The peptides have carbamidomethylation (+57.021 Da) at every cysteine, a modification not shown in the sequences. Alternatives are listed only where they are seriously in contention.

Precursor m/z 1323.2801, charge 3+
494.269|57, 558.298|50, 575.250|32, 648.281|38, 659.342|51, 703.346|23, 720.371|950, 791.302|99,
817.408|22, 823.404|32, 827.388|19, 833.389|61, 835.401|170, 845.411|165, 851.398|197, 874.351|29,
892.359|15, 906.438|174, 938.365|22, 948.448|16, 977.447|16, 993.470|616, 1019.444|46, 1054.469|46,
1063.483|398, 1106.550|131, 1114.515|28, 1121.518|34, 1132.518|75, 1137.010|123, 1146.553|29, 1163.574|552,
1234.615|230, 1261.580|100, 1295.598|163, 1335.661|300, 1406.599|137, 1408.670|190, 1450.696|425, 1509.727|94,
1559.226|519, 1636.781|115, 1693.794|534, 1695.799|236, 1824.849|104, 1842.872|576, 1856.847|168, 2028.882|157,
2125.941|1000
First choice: YLGPFSGEPPSYLTGEFPGDYGWDTAGLSADPETFAR (confidence 99%)
PTMs: none
Matched intensity: 92%
Observed mass: 3966.818 Da
Residues the ladder does not order: Y1-E8, P10-S11, G15-E16, G19-D20, P32-E33, T34-R37
What each peak is:
mz,ion
2125.941,y20
720.371,y6
993.470,y9
1842.872,b17
1163.574,y11
1693.794,y16
1559.226,y29++
1450.696,y14
1063.483,y20++
1335.661,y13
1695.799,b16
1234.615,y12
851.398,b8
1408.670,b13
906.438,y8
835.401,y7
1856.847,y17
1295.598,b12
2028.882,y19
1106.550,y10
1137.010,y21++
1636.781,y15
1824.849,b17-H2O
1509.727,b14
1132.518,b11
833.389,b8-H2O
494.269,y4
659.342,y13-H2O++
558.298,int. PPSYL
1054.469,y20-H2O++
823.404,a8
1146.553,y11-NH3
1114.515,b11-H2O
703.346,y6-NH3
948.448,b9
977.447,y18-H2O++

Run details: Organism of origin: Arabidopsis thaliana. Sample conditions: strain: Col-0; time: 2.5 weeks growth; medium: soil, 16 hour photoperiod. Cleaved with trypsin. Tandem mass spectra were obtained on Q Exactive.